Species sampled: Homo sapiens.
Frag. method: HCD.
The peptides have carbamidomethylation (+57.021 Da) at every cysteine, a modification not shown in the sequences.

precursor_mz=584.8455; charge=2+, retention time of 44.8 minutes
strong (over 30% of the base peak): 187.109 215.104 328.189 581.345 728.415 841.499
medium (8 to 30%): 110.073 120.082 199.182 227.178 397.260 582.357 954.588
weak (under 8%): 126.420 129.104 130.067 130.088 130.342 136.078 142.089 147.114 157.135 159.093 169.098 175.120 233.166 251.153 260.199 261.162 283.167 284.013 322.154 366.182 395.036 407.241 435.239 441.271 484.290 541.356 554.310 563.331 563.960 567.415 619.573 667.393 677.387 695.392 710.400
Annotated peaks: y1 +K = 147.114, y2 +L = 260.199, y3 +H = 397.260, y4 +S = 484.290, y5 +P = 581.345, y6 +F = 728.415, y7 +I = 841.499, y8 +L = 954.588, b2 +DV = 215.104, b3 +L = 328.189, b4 +I = 441.271, y1-H2O = 129.104, y1-NH3 = 130.088, y5-H2O = 563.331, y6-H2O = 710.400, b6-H2O = 667.393, a2 = 187.109, int LI-CO = 199.182, int LI = 227.178, int IF-CO = 233.166, int HL = 251.153, int IF = 261.162, int PSH = 322.154, int PSHL = 435.239, imm(H) = 110.073, imm(F) = 120.082
Matches:
1. DVLIFPSHLK (confidence 99%)
Molecular formula: C56H89N13O14
Mass error: +9.6 ppm
Explained intensity: 88%
Backbone bonds with an ion: 8 of 9
Protein: Putative methyltransferase NSUN7 (NSUN7, Q8NE18)
Protein positions: 249-258
Stretches of unproven order: D1-V2